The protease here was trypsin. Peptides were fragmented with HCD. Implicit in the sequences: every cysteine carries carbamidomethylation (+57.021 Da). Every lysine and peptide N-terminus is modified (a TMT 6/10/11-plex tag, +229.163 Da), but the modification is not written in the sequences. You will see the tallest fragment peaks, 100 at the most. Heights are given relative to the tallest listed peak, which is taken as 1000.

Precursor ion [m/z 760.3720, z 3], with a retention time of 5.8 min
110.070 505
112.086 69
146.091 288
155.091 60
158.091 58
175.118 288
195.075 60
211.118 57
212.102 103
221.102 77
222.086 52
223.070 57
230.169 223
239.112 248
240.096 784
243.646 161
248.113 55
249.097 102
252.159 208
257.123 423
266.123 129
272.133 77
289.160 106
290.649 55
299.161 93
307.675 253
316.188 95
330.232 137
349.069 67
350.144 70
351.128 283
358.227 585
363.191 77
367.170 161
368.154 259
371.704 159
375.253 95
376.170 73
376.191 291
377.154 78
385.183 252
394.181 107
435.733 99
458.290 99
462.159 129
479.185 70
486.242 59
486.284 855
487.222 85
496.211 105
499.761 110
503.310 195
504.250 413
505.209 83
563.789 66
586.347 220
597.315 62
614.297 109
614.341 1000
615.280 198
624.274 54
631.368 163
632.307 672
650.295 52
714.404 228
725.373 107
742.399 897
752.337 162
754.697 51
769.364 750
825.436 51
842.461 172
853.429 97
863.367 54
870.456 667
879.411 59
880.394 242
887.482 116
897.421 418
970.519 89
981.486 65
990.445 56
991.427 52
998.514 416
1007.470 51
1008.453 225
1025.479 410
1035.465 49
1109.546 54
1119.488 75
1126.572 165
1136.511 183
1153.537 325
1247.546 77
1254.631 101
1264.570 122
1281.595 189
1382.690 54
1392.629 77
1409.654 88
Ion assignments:
175.118	y1
289.160	y2
376.191	y3
504.250	y4
632.307	y5
769.364	y6
385.183	y6++
897.421	y7
1025.479	y8
1153.537	y9
1281.595	y10
1409.654	y11
358.227	b1
486.284	b2
614.341	b3
742.399	b4
870.456	b5
998.514	b6
1126.572	b7
1254.631	b8
1382.690	b9
158.091	y1-NH3
272.133	y2-NH3
486.242	y4-H2O
487.222	y4-NH3
614.297	y5-H2O
615.280	y5-NH3
752.337	y6-NH3
879.411	y7-H2O
880.394	y7-NH3
1007.470	y8-H2O
1008.453	y8-NH3
1136.511	y9-NH3
1264.570	y10-NH3
1392.629	y11-NH3
597.315	b3-NH3
725.373	b4-NH3
853.429	b5-NH3
981.486	b6-NH3
1109.546	b7-NH3
330.232	a1
458.290	a2
586.347	a3
714.404	a4
842.461	a5
970.519	a6
754.697	precursor-NH3+++
257.123	internal QQ
266.123	internal QH
394.181	internal QQH
110.070	immonium H
112.086	immonium R-NH3
230.169	whole tag
Suggested sequence: QQQQQQQQQQHQQSNR (very high, 99%)
Modifications: only the fixed ones
Calculated mass: 2278.1114 Da
Mass error: -7.6 ppm
Backbone bonds with an ion: 15 of 15
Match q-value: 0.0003
Precursor neutral mass: 2278.094 Da
Stretches of unproven order: none